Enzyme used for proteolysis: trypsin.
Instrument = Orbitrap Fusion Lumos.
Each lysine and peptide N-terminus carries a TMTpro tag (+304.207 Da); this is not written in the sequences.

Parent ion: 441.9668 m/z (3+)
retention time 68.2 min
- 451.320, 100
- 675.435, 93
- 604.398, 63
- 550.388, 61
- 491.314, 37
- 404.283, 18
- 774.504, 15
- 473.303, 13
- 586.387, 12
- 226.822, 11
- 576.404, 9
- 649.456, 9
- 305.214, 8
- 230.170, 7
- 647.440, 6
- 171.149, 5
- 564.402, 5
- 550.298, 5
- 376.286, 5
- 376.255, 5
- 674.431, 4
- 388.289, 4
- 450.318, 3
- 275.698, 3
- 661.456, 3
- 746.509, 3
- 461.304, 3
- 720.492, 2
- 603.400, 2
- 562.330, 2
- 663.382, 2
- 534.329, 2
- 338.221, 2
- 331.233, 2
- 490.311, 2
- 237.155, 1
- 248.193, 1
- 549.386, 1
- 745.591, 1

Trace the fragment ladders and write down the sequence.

The neutral mass of the precursor (m/z 441.9668, 3+) is 1322.879 Da.

Reading the y ions from the C-terminus, with water plus a proton (19.018) as the start:
y1 451.320: +432.302 = K(+304.21)
y2 550.388: +99.068 = V
y3 649.456: +99.068 = V
y4 720.492: +71.036 = A
MH+ minus the last y ion: 603.39 = residues not identified by this step

b series (read from the N-terminus; start 1.007, a proton):
b1 404.283: +403.276 = V with the terminal +304.21
b2 491.314: +87.031 = S
b3 604.398: +113.084 = L/I
b4 675.435: +71.037 = A
b5 774.504: +99.069 = V
Going from the last b ion to the whole peptide (MH+ minus water): 531.37 = a gap consistent with K(+304.21) + V

Peptide matched to the spectrum: VSLAVVK, computed mass 1322.878 Da. The mass differences alone cannot distinguish L from I.

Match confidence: secure
Peak annotations: 275.698 = y2²⁺, 305.214 = cleaved tag, 376.286 = a1, 404.283 = b1, 451.320 = y1, 473.303 = b2-H2O, 491.314 = b2, 550.388 = y2, 576.404 = a3, 586.387 = b3-H2O, 604.398 = b3, 647.440 = a4, 649.456 = y3, 675.435 = b4, 720.492 = y4, 746.509 = a5, 774.504 = b5